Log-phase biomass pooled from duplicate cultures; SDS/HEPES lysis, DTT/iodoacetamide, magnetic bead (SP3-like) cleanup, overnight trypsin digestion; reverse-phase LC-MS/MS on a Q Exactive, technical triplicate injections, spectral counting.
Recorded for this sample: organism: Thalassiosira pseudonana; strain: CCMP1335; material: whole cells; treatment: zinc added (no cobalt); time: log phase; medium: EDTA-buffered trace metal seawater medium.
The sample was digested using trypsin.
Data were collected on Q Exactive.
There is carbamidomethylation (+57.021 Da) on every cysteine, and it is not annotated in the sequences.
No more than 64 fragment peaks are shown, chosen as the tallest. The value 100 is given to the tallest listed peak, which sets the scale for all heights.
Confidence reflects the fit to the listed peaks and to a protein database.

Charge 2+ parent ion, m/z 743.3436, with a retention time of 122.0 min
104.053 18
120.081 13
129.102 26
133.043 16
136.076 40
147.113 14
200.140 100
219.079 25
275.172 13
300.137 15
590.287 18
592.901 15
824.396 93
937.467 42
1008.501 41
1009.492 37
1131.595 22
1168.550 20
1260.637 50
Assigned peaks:
y5: 590.287
y7 +SF: 824.396
y8 +I: 937.467
y9 +A: 1008.501
y10 +C: 1168.550
b2 +MS: 219.079
b3-H2O: 300.137
immonium M: 104.053
immonium F: 120.081
immonium C(cam): 133.043
Likeliest peptide: MSVCAISFTENAR - 99%
PTMs: only the fixed ones | Chemical formula: C61H100N18O21S2 | Error: -1.7 ppm | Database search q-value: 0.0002 | Neutral mass: 1484.673 Da | Residues the ladder does not order: M1-S2, S7-F8, T9-R13